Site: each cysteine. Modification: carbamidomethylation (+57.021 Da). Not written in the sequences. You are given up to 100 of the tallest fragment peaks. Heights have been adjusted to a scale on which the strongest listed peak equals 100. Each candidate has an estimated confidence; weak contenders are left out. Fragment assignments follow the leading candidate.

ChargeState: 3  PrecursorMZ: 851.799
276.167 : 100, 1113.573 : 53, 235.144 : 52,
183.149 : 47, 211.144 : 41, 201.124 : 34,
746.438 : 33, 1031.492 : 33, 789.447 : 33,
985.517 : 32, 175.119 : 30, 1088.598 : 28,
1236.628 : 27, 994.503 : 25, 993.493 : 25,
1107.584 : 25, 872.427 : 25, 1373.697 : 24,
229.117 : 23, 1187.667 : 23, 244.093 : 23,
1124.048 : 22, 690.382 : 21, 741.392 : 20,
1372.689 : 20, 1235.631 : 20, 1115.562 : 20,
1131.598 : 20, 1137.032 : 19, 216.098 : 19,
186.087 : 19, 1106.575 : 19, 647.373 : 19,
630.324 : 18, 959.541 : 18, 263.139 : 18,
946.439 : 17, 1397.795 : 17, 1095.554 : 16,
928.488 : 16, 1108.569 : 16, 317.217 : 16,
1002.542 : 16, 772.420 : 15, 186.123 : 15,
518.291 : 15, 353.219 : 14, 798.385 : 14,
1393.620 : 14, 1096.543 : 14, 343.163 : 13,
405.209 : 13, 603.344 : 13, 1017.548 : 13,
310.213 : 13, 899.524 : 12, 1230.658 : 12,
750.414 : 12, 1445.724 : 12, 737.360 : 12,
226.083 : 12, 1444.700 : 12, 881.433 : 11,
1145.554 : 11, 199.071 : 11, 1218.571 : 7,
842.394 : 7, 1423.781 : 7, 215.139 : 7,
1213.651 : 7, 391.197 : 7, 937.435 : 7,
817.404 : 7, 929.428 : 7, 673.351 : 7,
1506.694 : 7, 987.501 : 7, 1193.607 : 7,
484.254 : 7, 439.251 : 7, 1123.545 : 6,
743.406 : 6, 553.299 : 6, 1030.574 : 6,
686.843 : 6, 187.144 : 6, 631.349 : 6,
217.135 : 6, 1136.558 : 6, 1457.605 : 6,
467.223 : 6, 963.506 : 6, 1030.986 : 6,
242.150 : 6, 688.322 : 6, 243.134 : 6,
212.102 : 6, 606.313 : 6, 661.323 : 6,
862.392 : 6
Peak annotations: 317.217 is y3, 603.344 is y5, 690.382 is y6, 789.447 is y7, 1002.542 is y9, 1131.598 is y10, 1230.658 is y11, 186.087 is b2, 484.254 is b5, 741.392 is b7, 872.427 is b8, 985.517 is b9, 1113.573 is b10, 673.351 is y6-NH3, 772.420 is y7-NH3, 1213.651 is y11-NH3, 1423.781 is y13-NH3, 467.223 is b5-NH3, 1095.554 is b10-H2O, 1096.543 is b10-NH3, 1193.607 is b11-NH3, 310.213 is internal PLV, 343.163 is internal VEN, 553.299 is internal PLVEN
Top hit: GQNALKEMLQPLVENVVSDK[+43.0058]GLK
Certainty: good, 85%
Modifications: carbamylation on K20 | Formula: C110H189N31O36S | Theoretical neutral mass: 2552.3632 Da | Share of listed intensity explained: 24% | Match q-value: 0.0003 | Residues whose order the peaks leave open: G1-Q2, N3-L5, K6-E7, P11-L12, N15-V16, D19-K20, G21-K23

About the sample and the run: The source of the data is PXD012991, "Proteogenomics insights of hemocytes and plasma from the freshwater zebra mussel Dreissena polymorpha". Derived from Dreissena polymorpha. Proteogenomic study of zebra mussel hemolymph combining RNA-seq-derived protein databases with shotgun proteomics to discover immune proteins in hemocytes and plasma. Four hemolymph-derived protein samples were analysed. Proteolysis: trypsin. Measurements were performed with Q Exactive as the instrument.